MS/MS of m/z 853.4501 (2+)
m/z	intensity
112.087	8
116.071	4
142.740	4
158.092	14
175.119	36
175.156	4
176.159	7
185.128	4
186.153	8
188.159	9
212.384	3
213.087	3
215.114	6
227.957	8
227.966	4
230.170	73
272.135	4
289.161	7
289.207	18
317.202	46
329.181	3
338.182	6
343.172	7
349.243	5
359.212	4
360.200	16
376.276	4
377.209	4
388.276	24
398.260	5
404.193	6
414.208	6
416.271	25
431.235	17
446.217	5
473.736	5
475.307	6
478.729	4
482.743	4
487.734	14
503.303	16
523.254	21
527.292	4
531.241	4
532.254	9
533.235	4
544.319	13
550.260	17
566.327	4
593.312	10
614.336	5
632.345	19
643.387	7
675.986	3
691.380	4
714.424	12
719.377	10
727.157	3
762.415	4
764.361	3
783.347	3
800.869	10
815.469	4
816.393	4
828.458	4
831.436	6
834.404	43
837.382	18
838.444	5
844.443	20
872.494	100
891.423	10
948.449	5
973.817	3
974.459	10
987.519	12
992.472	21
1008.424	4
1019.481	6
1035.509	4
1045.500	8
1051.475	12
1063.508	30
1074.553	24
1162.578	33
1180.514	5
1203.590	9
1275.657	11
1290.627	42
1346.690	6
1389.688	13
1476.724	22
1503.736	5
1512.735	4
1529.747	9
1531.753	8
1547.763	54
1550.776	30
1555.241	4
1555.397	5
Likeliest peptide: [+229.1629]-SVSESDGTAVIAAGGR (almost certain, 99%)
Mods: a TMT 6/10/11-plex tag on the N-terminus
Share of listed intensity explained: 66%
Bond coverage: 14 of 15
Precursor neutral mass: 1704.886 Da
Order not shown by the fragments: none
Interpreted peaks:
| m/z | ion |
|---|---|
| 175.119 | y1 |
| 289.161 | y3 |
| 360.200 | y4 |
| 431.235 | y5 |
| 544.319 | y6 |
| 643.387 | y7 |
| 714.424 | y8 |
| 815.469 | y9 |
| 872.494 | y10 |
| 987.519 | y11 |
| 1074.553 | y12 |
| 1203.590 | y13 |
| 1290.627 | y14 |
| 1389.688 | y15 |
| 317.202 | b1 |
| 416.271 | b2 |
| 503.303 | b3 |
| 632.345 | b4 |
| 719.377 | b5 |
| 834.404 | b6 |
| 891.423 | b7 |
| 992.472 | b8 |
| 1063.508 | b9 |
| 1162.578 | b10 |
| 1275.657 | b11 |
| 1346.690 | b12 |
| 158.092 | y1-17 |
| 215.114 | y2-17 |
| 272.135 | y3-17 |
| 343.172 | y4-17 |
| 414.208 | y5-17 |
| 527.292 | y6-17 |
| 398.260 | b2-18 |
| 614.336 | b4-18 |
| 816.393 | b6-18 |
| 974.459 | b8-18 |
| 1045.500 | b9-18 |
| 289.207 | a1 |
| 388.276 | a2 |
| 475.307 | a3 |
| 691.380 | a5 |
| 1035.509 | a9 |
| 844.443 | precursor-18(2+) |
| 185.128 | internal IA |
| 329.181 | internal GTAV |
| 112.087 | immonium R-17 |
| 230.170 | cleaved tag |

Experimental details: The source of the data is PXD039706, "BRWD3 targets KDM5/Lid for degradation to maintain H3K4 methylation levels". Organism(s): Drosophila melanogaster. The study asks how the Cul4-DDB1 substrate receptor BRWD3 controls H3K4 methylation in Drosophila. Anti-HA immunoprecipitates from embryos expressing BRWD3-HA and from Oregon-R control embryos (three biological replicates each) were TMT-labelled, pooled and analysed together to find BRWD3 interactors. Recorded for this sample: material: embryos; time: 18-24 h after egg laying; extract: anti-HA immunoprecipitation; mixed conditions: BRWD3-HA IP and Oregon-R control IP, 3 replicates each. Protease for the digest: trypsin. Spectra were acquired by HCD fragmentation; the instrument was Orbitrap Fusion.